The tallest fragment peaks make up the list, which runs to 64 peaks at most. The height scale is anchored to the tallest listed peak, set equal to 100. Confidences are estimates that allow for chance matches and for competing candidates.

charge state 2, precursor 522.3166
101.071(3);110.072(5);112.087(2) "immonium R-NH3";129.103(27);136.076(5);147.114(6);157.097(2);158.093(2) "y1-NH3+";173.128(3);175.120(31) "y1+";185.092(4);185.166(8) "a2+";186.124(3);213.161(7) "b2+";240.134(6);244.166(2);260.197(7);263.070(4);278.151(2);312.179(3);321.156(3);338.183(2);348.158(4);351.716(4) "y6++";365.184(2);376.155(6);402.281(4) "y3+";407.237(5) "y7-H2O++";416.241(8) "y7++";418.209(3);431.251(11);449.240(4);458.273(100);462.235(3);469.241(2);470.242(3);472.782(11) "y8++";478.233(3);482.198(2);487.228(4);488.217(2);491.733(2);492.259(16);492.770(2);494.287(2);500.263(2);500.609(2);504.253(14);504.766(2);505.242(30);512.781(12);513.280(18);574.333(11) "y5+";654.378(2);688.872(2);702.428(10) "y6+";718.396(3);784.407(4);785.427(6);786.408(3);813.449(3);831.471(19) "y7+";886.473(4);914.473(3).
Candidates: {"VLEKGDKVR": "99%"}
Calculated mass: 1042.6135 Da | Error: +4.9 ppm | Explained intensity: 25% | Bonds covered: 6 of 8 | From protein: DNA-directed RNA polymerase subunit Rpo7 (rpo7, Q6M032) | Protein's organism: Methanococcus maripaludis | Neutral mass: 1042.619 Da | Order not fixed by the main ion series: G5-D6, K7-V8

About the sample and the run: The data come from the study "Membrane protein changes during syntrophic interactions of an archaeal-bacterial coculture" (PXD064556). Species listed for the study: Nitratidesulfovibrio vulgaris str. Hildenborough and Methanococcus maripaludis S2. For digestion, trypsin was used. Measured on Orbitrap Exploris 480 (HCD).